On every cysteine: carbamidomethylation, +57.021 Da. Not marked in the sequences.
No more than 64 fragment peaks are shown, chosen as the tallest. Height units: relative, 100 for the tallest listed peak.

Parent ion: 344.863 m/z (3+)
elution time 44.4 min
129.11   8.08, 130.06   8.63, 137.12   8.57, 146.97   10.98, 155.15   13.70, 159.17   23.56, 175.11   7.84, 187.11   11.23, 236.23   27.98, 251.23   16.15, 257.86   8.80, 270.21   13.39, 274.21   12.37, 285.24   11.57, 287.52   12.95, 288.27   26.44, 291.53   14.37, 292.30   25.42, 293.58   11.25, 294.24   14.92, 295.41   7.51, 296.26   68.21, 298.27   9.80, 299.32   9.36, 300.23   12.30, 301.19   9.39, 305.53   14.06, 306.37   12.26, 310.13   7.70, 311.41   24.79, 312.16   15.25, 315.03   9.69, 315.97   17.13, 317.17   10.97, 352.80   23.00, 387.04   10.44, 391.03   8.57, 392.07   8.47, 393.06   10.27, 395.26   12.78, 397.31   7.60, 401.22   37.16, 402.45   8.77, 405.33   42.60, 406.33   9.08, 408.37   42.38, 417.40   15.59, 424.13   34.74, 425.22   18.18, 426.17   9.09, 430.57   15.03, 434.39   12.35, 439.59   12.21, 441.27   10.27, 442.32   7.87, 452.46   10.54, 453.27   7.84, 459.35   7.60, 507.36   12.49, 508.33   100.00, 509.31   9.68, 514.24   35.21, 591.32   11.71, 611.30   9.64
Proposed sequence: QAEIWLHK(+8.01)
Assignment confidence: near certain, 99%
Close rivals: none
Formula: C42[13C]6H73N11[15N]2O12
Bond coverage: 6 of 7
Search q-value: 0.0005
Neutral mass: 1031.567 Da
Order taken from the database: Q1-A2
Explained peaks:
129.11   8.08 [n/a], 130.06   8.63 [n/a], 137.12   8.57 [n/a], 146.97   10.98 [n/a], 155.15   13.70 [y1+], 159.17   23.56 [W immonium], 175.11   7.84 [n/a], 187.11   11.23 [n/a], 236.23   27.98 [n/a], 251.23   16.15 [n/a], 257.86   8.80 [n/a], 270.21   13.39 [n/a], 274.21   12.37 [n/a], 285.24   11.57 [n/a], 287.52   12.95 [n/a], 288.27   26.44 [n/a], 291.53   14.37 [n/a], 292.30   25.42 [y2+], 293.58   11.25 [n/a], 294.24   14.92 [n/a], 295.41   7.51 [n/a], 296.26   68.21 [y4++], 298.27   9.80 [n/a], 299.32   9.36 [n/a], 300.23   12.30 [n/a], 301.19   9.39 [n/a], 305.53   14.06 [n/a], 306.37   12.26 [n/a], 310.13   7.70 [n/a], 311.41   24.79 [n/a], 312.16   15.25 [n/a], 315.03   9.69 [n/a], 315.97   17.13 [n/a], 317.17   10.97 [n/a], 352.80   23.00 [y5++], 387.04   10.44 [n/a], 391.03   8.57 [n/a], 392.07   8.47 [n/a], 393.06   10.27 [n/a], 395.26   12.78 [n/a], 397.31   7.60 [n/a], 401.22   37.16 [n/a], 402.45   8.77 [n/a], 405.33   42.60 [y3+], 406.33   9.08 [y3+ M+1], 408.37   42.38 [n/a], 417.40   15.59 [y6++], 424.13   34.74 [n/a], 425.22   18.18 [n/a], 426.17   9.09 [n/a], 430.57   15.03 [n/a], 434.39   12.35 [n/a], 439.59   12.21 [n/a], 441.27   10.27 [n/a], 442.32   7.87 [n/a], 452.46   10.54 [n/a], 453.27   7.84 [n/a], 459.35   7.60 [n/a], 507.36   12.49 [n/a], 508.33   100.00 [n/a], 509.31   9.68 [n/a], 514.24   35.21 [n/a], 591.32   11.71 [y4+], 611.30   9.64 [n/a]

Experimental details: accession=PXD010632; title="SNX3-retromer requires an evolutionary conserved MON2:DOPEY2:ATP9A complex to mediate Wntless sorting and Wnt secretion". Sampled organism(s): Homo sapiens. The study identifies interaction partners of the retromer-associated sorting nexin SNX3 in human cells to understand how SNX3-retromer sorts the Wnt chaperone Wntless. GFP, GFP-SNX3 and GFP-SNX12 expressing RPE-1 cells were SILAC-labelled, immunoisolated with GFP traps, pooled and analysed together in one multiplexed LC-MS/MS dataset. Sample details: strain: RPE-1; material: cell lysate; extract: GFP nanotrap immunoprecipitation; silac channels: GFP (light), GFP-SNX3 (medium), GFP-SNX12 (heavy). The protease here was trypsin. Fragmentation was carried out by CID, with LTQ Orbitrap Velos as the instrument. Low-resolution MS/MS; allow 0.5 m/z on fragment masses.